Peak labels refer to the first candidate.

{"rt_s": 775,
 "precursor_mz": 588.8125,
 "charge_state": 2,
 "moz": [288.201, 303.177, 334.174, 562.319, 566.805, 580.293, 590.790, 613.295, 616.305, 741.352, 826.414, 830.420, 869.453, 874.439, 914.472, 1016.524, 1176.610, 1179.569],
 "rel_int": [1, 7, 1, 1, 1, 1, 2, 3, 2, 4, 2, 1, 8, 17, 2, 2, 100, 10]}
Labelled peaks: y2+ +QR 303.177, y5+ +PTD 616.305, b3+ +GYI 334.174, b8+ 874.439, y7-NH3+ 826.414, prec-NH3++ 580.293, prec+ 1176.610
Proposed peptide: GYIARPTDQR
Probability correct: 0.90
Modifications: none | Elemental formula: C50H81N17O16 | Share of listed intensity explained: 79% | Cleavages seen: 3 of 9 | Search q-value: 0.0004 | Neutral mass: 1175.610 Da

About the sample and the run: Sample source (organism): Flavobacterium johnsoniae. The sample was digested using trypsin. Instrument | timsTOF Pro.